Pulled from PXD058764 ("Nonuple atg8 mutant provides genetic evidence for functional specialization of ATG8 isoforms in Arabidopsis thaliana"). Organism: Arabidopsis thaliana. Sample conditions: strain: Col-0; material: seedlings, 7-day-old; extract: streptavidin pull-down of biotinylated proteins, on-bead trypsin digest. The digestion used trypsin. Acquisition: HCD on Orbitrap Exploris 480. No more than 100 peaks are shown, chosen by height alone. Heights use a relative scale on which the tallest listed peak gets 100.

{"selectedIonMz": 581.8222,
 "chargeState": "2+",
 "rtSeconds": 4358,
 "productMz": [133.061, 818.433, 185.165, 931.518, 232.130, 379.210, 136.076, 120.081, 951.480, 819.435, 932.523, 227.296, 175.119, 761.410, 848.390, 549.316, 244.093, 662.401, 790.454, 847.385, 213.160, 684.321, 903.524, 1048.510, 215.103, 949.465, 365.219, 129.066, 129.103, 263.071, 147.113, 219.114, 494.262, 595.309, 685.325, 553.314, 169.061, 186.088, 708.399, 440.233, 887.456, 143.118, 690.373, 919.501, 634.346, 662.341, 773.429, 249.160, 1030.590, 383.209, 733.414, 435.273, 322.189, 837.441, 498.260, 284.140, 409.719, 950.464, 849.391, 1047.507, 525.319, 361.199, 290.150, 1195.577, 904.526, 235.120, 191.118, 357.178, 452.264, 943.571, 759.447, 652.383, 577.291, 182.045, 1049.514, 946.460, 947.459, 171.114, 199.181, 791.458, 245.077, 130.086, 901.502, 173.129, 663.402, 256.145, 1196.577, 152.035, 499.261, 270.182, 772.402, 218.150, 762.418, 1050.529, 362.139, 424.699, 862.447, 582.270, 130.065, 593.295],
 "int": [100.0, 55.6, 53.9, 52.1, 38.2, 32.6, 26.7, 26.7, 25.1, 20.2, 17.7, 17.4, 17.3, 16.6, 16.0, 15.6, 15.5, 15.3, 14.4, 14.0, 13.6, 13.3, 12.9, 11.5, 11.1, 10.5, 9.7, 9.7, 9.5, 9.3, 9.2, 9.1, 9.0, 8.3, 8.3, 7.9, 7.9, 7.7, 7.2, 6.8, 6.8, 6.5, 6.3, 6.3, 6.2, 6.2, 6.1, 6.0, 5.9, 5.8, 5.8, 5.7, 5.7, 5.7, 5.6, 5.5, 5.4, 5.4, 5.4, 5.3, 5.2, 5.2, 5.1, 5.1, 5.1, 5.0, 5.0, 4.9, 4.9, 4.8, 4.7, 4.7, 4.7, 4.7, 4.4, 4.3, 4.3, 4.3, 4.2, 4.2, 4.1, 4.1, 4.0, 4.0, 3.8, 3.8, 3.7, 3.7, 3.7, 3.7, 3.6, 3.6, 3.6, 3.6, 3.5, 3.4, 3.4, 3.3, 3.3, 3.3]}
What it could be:
#1 LQHPWVGIVN [high]
Molecular formula: C55H83N15O13 | Calculated monoisotopic mass: 1161.6295 Da | Error: +0.3 ppm | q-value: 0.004 | Specificity: one end was not made by the enzyme
Labelled peaks: y1 133.061 | y2-NH3 215.103 | y2 232.130 | int(VGI) 270.182 | b3-H2O 361.199 | b3 379.210 | int(PWV) 383.209 | b7 2+ 409.719 | int(PWVG) 440.233 | int(PWVGI) 553.314 | a5 634.346 | int(PWVGIV) 652.383 | b5 662.341 | a6 733.414 | b6 761.410 | b6 isotope 762.418 | b7 818.433 | b7 isotope 819.435 | a8 903.524 | a8 isotope 904.526 | b8 931.518 | b8 isotope 932.523 | b9 1030.590